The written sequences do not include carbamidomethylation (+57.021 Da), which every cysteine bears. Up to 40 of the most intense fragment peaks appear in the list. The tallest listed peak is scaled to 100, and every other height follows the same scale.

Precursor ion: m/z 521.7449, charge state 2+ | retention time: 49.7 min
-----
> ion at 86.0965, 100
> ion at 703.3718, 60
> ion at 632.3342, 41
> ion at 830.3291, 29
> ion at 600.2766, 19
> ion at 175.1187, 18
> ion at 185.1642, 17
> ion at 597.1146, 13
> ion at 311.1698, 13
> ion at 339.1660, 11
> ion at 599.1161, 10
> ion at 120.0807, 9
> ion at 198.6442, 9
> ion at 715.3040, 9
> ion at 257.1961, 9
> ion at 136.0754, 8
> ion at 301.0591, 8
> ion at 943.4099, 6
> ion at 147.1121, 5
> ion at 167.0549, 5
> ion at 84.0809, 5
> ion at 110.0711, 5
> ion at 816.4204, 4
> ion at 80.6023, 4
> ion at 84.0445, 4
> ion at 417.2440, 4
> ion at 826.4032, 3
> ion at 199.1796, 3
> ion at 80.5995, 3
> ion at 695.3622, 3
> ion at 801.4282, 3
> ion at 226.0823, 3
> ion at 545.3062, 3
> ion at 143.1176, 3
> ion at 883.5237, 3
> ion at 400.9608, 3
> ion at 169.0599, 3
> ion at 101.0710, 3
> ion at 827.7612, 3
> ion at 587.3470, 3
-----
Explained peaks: Imm-L/I (86.0965), Imm-F (120.0807), Imm-Y (136.0754), y1+ (175.1187), a2+ (185.1642), y4+ (600.2766), y5+ (715.3040), y6+ (830.3291), y7+ (943.4099)
Candidate sequences:
1. VLDDYFDR 99%
Mods: none
Elemental formula: C47H67N11O16
Mass error: -1.4 ppm
Share of listed intensity explained: 46%
Bond coverage: 5 of 7
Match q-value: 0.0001
Protein match: H(+)-transporting two-sector ATPase (A0A3Q0KP48)
Protein's organism: Schistosoma mansoni
Neutral mass: 1041.475 Da
Order not fixed by the main ion series: Y5-D7

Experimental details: Taxonomy: Schistosoma mansoni. Sample conditions: material: esophageal fragment of adult worm; time: adult, 45 days after mouse infection. Protease: trypsin. These spectra were measured on Q Exactive HF.